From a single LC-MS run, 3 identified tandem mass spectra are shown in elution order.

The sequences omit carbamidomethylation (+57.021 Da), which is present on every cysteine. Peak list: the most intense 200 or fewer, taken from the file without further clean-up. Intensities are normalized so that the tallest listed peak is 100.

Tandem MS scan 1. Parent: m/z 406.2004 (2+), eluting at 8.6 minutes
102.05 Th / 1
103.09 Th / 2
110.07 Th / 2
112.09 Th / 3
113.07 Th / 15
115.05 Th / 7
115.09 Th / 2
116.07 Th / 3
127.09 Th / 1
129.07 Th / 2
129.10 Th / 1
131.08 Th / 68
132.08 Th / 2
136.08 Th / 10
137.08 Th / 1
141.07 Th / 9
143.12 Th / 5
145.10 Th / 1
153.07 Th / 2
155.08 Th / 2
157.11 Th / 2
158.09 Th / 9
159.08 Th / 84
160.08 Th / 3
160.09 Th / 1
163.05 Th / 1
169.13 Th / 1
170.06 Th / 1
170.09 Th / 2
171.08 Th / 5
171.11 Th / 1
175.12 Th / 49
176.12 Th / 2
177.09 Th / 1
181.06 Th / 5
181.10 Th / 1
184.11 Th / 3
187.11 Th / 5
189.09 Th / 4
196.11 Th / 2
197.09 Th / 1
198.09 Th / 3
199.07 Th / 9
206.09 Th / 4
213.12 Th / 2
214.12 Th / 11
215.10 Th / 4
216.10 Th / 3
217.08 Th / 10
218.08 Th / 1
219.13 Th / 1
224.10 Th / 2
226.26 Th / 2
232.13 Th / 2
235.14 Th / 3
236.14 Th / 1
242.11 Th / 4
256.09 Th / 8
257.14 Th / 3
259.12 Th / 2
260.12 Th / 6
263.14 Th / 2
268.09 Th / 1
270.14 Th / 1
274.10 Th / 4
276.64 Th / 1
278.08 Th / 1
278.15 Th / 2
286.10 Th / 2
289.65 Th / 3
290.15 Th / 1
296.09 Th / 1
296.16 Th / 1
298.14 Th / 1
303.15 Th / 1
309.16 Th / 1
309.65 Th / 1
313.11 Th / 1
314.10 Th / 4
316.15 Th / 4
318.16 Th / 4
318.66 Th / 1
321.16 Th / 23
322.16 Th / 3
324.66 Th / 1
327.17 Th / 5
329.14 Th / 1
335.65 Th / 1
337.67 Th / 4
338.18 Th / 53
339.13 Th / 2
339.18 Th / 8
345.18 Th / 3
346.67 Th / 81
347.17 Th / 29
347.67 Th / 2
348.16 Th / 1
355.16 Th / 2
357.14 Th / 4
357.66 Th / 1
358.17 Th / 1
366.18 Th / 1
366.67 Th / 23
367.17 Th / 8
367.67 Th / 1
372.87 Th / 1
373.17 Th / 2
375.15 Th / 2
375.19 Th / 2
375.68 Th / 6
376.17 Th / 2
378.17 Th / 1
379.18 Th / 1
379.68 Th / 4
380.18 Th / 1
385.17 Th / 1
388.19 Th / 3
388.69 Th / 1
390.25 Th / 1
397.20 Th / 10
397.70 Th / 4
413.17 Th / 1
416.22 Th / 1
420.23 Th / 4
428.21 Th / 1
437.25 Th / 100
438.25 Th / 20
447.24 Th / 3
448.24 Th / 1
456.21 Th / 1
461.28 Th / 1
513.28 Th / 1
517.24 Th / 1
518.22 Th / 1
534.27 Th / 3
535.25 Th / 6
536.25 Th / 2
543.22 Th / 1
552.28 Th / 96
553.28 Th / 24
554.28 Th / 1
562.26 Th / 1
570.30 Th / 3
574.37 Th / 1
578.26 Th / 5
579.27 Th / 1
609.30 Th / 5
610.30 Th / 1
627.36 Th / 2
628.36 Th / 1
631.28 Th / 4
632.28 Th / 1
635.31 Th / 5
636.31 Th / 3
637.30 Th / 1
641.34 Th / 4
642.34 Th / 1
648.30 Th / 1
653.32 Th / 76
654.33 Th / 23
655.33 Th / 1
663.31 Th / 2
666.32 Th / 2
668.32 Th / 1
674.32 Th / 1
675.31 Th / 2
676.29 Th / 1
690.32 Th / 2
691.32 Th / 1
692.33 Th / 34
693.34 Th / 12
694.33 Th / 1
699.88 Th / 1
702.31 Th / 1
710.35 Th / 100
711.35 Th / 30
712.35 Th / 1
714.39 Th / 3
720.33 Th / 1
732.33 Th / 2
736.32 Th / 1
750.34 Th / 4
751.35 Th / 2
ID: TGTDVYR
ID confidence: 0.99
Explained peaks: imm R-NH3 (112.09), a2 (131.08), a2 isotope (132.08), imm Y (136.08), imm Y isotope (137.08), b2-H2O (141.07), y1-H2O (157.11), y1-NH3 (158.09), b2 (159.08), b2 isotope (160.08), y1 (175.12), y1 isotope (176.12), internal DV-CO (187.11), internal TD-CO (189.09), internal TD-H2O (199.07), internal DV (215.10), internal TD (217.08), internal TD isotope (218.08), a3 (232.13), internal VY-CO (235.14), internal VY-CO isotope (236.14), b3-H2O (242.11), internal GTD-H2O (256.09), b3 (260.12), internal VY (263.14), internal GTD (274.10), y4++ (276.64), internal TDV-H2O (298.14), internal TDV (316.15), y5-H2O++ (318.16), y5-H2O++ isotope (318.66), y2-NH3 (321.16), y2-NH3 isotope (322.16), y5++ (327.17), y2 (338.18), y2 isotope (339.18), y6-H2O++ (346.67), y6-H2O++ isotope (347.17), y6-H2O++ 2nd isotope (347.67), b4-H2O (357.14), internal GTDV (373.17), b4 (375.15), internal DVY (378.17), parent-H2O++ (397.20), parent-H2O++ isotope (397.70), y3-NH3 (420.23), y3 (437.25), y3 isotope (438.25), b5-H2O (456.21), y4-H2O (534.27), y4-NH3 (535.25), y4 (552.28), y4 isotope (553.28), y4 2nd isotope (554.28), y5-H2O (635.31), y5 (653.32), y5 isotope (654.33), y5 2nd isotope (655.33), y6-H2O (692.33), y6-H2O isotope (693.34), y6 (710.35), y6 isotope (711.35), y6 2nd isotope (712.35)

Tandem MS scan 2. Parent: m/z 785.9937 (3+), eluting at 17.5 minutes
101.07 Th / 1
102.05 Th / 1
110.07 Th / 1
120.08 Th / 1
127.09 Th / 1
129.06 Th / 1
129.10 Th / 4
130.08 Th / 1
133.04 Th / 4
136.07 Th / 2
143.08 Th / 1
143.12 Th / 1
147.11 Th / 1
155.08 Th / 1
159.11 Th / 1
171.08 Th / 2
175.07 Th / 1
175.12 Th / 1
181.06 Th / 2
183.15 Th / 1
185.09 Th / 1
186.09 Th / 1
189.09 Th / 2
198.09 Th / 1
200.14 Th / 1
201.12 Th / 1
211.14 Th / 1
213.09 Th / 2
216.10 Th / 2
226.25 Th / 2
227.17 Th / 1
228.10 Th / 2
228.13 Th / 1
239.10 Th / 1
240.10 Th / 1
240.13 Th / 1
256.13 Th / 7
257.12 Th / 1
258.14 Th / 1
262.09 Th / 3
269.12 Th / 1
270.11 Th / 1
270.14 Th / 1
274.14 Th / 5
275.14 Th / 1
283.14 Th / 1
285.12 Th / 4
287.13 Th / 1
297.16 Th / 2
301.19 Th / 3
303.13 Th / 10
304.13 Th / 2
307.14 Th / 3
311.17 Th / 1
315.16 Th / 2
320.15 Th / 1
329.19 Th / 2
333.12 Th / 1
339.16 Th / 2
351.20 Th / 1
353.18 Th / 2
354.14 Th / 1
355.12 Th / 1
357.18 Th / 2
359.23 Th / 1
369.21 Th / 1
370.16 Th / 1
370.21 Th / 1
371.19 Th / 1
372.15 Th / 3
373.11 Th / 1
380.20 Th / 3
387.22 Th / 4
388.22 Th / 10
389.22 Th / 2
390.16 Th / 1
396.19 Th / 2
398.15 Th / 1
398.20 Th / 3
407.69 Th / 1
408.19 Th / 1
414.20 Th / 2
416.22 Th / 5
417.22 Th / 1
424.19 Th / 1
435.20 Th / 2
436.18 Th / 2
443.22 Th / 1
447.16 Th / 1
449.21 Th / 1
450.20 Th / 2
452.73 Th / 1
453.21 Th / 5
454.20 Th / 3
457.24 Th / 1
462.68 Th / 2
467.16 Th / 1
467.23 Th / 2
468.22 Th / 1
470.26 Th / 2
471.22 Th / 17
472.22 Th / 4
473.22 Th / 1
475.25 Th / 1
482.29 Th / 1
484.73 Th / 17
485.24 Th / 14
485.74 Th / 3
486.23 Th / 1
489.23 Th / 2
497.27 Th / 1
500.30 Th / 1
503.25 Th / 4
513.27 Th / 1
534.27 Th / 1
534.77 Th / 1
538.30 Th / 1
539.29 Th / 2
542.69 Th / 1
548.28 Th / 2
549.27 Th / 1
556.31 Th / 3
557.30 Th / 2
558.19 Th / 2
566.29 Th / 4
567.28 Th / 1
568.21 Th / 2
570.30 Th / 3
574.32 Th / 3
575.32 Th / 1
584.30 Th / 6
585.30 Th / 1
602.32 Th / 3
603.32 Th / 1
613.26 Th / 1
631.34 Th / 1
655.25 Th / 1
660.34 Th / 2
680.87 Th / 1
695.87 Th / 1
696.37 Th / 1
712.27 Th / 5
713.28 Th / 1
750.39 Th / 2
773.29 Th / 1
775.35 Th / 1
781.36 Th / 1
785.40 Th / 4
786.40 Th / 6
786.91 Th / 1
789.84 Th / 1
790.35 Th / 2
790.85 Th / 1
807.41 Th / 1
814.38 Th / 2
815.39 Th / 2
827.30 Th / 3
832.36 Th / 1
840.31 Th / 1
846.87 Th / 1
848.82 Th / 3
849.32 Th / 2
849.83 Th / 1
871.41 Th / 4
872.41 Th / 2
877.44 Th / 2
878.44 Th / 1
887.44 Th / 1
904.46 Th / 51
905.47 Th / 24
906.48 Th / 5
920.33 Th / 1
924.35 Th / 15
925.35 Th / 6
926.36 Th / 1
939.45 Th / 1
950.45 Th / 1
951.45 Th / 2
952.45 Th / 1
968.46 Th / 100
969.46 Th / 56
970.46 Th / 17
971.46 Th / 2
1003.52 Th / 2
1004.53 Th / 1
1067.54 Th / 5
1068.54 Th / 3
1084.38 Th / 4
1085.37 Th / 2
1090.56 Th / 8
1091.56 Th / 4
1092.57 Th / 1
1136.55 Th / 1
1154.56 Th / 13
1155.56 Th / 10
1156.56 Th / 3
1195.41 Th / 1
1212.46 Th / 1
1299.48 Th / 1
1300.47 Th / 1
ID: SSVILCPDGQSQCPDGSTCCK
ID confidence: 0.90
Explained peaks: imm Q (101.07), y1-H2O (129.10), y1-NH3 (130.08), imm C(cam) (133.04), y1 (147.11), b2 (175.07), b3-H2O (256.13), b3 (274.14), y2 (307.14), a4 (359.23), b4-H2O (369.21), b4 (387.22), y8++ (462.68), y3 (467.16), b5-H2O (482.29), b5 (500.30), y9++ (542.69), y4 (568.21), y5 (655.25), b6 (660.34), y6 (712.27), y6 isotope (713.28), y7 (827.30), y15-NH3++ (840.31), y15++ (848.82), y15++ isotope (849.32), y15++ 2nd isotope (849.83), y16-NH3++ (920.33), y8 (924.35), y8 isotope (925.35), y8 2nd isotope (926.36), y9 (1084.38), y10-NH3 (1195.41), y10 (1212.46), y11 (1299.48)
Apparently also in the isolation window: STGGISVPGPM(ox)GPSGPR, 2+, precursor 785.39. Ions: y1 (175.12), b2 (189.09), b4 (303.13), b5 (416.22), b6 (503.25), y6 (570.30), b7 (602.32), y8 (814.38), y9 (871.41), y10 (968.46), y12 (1154.56)

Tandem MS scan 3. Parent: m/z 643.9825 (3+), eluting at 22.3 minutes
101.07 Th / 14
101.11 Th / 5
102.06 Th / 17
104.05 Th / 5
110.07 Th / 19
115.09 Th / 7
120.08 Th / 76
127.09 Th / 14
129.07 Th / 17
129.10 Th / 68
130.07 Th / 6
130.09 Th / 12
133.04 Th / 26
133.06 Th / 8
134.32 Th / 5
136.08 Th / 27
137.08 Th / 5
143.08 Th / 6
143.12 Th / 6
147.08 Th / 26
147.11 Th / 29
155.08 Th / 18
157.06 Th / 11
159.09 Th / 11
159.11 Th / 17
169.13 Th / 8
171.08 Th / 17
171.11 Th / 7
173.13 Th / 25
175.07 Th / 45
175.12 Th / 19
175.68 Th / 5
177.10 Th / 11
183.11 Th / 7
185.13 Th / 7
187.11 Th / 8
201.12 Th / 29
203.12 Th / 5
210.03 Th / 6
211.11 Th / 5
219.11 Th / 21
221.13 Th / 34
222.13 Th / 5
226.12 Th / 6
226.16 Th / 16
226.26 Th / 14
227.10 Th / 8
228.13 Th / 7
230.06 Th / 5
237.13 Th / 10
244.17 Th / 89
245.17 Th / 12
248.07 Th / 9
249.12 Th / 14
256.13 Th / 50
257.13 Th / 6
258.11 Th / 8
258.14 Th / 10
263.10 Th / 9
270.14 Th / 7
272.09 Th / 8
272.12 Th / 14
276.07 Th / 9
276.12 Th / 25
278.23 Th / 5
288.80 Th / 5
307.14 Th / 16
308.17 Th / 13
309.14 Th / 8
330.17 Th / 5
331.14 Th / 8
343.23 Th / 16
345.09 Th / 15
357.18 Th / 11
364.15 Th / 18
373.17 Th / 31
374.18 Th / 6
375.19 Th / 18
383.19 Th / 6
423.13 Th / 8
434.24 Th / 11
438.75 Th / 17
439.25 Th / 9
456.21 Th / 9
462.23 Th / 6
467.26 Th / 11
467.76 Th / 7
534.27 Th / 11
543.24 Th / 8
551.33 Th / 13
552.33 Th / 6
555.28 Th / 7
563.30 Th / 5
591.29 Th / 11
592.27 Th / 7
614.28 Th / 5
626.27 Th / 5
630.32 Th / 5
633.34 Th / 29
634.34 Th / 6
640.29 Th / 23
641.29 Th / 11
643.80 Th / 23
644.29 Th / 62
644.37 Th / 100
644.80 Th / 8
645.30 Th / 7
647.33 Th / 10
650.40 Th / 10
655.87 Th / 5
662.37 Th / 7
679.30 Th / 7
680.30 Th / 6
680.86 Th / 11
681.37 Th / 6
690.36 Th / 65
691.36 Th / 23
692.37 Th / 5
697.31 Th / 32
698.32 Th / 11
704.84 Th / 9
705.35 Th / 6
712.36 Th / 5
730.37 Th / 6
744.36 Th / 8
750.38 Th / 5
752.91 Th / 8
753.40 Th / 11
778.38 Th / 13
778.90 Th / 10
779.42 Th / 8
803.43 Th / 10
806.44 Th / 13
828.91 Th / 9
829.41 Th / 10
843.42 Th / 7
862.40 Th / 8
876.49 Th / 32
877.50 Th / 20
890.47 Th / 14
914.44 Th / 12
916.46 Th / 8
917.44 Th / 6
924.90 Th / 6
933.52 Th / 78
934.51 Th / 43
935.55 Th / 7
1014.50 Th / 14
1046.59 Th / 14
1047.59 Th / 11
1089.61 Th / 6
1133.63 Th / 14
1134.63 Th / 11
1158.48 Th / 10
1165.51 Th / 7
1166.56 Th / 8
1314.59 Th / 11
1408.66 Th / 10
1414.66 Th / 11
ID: SSVTFDCSLGPEVAHVPK
ID confidence: 0.99
Explained peaks: imm K (101.11), imm E (102.06), imm H (110.07), imm F (120.08), y1-H2O (129.10), y1-NH3 (130.09), imm C(cam) (133.04), a2 (147.08), y1 (147.11), b2-H2O (157.06), b2 (175.07), y2-H2O (226.16), y2 (244.17), y2 isotope (245.17), b3-H2O (256.13), b3-H2O isotope (257.13), internal SLG (258.14), internal VAH (308.17), y3 (343.23), b4-H2O (357.18), internal TFD (364.15), b4 (375.19), internal GPEV (383.19), internal FDC (423.13), y8++ (438.75), y8++ isotope (439.25), y9++ (467.26), y9++ isotope (467.76), internal PEVAH (534.27), y5 (551.33), y5 isotope (552.33), y12++ (647.33), y6 (650.40), y13++ (704.84), y14++ (778.38), y15++ (828.91), y15++ isotope (829.41), y8 (876.49), y8 isotope (877.50), y9 (933.52), y9 isotope (934.51), y10 (1046.59), y10 isotope (1047.59), y11 (1133.63), y11 isotope (1134.63)

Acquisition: Proteins were subjected to digestion with trypsin. The instrument in this experiment was Orbitrap Exploris 480.